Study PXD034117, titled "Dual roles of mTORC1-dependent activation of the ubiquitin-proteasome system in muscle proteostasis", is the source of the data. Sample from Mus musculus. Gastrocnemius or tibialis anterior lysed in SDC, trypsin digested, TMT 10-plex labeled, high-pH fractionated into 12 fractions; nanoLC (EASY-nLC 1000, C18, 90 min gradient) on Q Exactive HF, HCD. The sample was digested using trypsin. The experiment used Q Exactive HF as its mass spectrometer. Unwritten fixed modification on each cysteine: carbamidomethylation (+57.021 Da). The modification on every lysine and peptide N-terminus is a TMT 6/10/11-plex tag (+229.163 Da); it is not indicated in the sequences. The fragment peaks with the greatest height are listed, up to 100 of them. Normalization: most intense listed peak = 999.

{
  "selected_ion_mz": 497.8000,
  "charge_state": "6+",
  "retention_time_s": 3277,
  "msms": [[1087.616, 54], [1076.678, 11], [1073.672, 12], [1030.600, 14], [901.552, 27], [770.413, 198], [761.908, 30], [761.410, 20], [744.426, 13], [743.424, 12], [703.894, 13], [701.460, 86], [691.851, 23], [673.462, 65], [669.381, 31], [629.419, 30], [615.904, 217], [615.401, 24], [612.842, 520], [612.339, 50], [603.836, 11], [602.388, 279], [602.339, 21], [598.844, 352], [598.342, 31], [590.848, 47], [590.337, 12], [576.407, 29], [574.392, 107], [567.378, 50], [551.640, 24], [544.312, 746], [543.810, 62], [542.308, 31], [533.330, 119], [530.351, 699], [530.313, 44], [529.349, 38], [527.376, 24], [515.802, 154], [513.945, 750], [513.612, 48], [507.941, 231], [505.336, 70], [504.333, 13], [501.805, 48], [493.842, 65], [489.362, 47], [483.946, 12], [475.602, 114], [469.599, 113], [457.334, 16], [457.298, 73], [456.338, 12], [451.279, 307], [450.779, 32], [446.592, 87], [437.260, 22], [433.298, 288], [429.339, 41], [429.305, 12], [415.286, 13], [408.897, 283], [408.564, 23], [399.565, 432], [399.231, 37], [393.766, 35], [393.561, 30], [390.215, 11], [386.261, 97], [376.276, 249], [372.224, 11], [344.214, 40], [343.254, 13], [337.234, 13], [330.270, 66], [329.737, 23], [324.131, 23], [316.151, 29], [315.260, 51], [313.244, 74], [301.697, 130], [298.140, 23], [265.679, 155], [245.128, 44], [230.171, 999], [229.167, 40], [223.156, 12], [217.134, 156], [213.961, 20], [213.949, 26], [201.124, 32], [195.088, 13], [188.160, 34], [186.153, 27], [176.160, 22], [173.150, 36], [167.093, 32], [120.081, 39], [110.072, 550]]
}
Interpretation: KAQDEGHLSDIVPFKVPGK [0.99]
Mods: only the fixed ones; Molecular formula: C125[13C]16H229N29[15N]4O36; Calculated mass: 2980.7521 Da; Precursor mass error: +1.4 ppm; Intensity explained: 72%; Bonds covered: 17 of 18; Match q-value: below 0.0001; Protein match: Trifunctional enzyme subunit beta, mitochondrial (Hadhb, Q99JY0); Species: Mus musculus
Peak identities:
110.072 imm(H)
120.081 imm(F)
167.093 internal-GH-CO
195.088 internal-GH
201.124 internal-LS
217.134 internal-PF-CO
230.171 intact tag
245.128 internal-PF
265.679 y3++
298.140 internal-LSD-H2O
316.151 internal-LSD
324.131 internal-EGH
329.737 b2++
376.276 y1+
393.766 b3++
408.897 b7+++
415.286 y2-H2O+
429.339 internal-KV-CO
433.298 y2+
446.592 b8+++
451.279 b4++
457.334 internal-KV
475.602 b9+++
493.842 y5++
505.336 internal-FK
513.945 b10+++
515.802 b5++
530.351 y3+
544.312 b6++
551.640 b11+++
567.378 y6++
602.388 internal-PFK
603.836 b7-H2O++
612.842 b7++
615.904 y7++
629.419 y4+
669.381 b8++
701.460 internal-VPFK
703.894 b9-H2O++
761.410 b10-H2O++
761.908 b10-H2O++ isotope
770.413 b10++
901.552 b4+
1030.600 b5+
1087.616 b6+